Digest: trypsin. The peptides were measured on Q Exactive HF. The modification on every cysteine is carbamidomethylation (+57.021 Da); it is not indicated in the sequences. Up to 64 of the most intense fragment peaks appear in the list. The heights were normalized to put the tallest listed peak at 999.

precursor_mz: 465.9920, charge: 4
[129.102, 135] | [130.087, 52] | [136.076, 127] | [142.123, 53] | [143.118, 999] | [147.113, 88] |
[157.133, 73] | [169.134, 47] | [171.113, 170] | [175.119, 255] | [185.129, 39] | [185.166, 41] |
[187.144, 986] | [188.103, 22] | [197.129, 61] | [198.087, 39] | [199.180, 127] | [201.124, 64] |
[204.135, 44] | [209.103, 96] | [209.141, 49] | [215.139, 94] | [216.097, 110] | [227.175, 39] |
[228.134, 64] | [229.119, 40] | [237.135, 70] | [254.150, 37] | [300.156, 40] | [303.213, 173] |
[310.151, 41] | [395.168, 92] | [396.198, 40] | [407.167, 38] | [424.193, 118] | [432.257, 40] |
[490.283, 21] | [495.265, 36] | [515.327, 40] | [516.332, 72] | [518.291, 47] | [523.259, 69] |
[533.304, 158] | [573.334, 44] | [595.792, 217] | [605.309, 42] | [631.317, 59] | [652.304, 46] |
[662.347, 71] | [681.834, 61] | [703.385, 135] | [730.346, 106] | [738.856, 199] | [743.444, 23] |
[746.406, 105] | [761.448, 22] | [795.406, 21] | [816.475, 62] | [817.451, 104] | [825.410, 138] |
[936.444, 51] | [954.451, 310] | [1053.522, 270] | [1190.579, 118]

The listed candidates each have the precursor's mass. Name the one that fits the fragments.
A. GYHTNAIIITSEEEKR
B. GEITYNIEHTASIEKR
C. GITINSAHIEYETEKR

It's C: GITINSAHIEYETEKR. Ion matches (b and y): 3 for A, 4 for B and 11 for C.

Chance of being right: 0.99
Labelled peaks:
ion	m/z
y1	175.12
y2	303.21
y3	432.26
y4	533.30
y5	662.35
y6	825.41
y7	954.45
y11^2+	681.83
y12^2+	738.86
y13^2+	795.41
b2	171.11
y7-18	936.44
y12-17^2+	730.35
b3-18	254.15
a2	143.12
internal-IT-28	187.14
internal-IT-18	197.13
internal-AH	209.10
internal-IT	215.14
internal-IN	228.13
immonium Y	136.08